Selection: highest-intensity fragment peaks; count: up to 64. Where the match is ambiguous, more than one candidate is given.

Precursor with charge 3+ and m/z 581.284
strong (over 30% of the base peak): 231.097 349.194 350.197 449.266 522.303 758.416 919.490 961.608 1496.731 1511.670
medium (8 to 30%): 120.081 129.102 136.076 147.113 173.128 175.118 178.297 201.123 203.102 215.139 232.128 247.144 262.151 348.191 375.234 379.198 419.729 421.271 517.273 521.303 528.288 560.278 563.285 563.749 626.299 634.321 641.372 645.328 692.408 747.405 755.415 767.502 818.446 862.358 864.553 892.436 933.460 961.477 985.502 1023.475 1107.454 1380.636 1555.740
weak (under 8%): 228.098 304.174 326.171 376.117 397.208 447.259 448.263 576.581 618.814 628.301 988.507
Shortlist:
1) GSTPYKGDDEGIFISR (confidence 0.99)
Modifications: none | Elemental formula: C76H116N20O27 | Monoisotopic mass: 1740.8319 Da | Intensity explained: 27% | Measured neutral mass: 1740.830 Da
Labelled peaks:
  120.081 F immonium
  136.076 Y immonium
  175.118 y1
  228.098 b3-H2O
  262.151 y2
  348.191 internal-FIS
  375.234 y3
  522.303 y4
  618.814 y11++
  634.321 b6
  692.408 y6
  1107.454 b11
  1496.731 y13

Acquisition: The sample was prepared from Homo sapiens. Experimental condition: strain: Jurkat T cells with Raji B cells; material: cell lysate; extract: Strep-Tactin affinity purification of PD-1 complexes. Enzymatic digestion was performed using trypsin. These spectra were measured on Orbitrap Fusion Lumos. Fragments with a clear isotope pattern were recalculated as singly charged ions.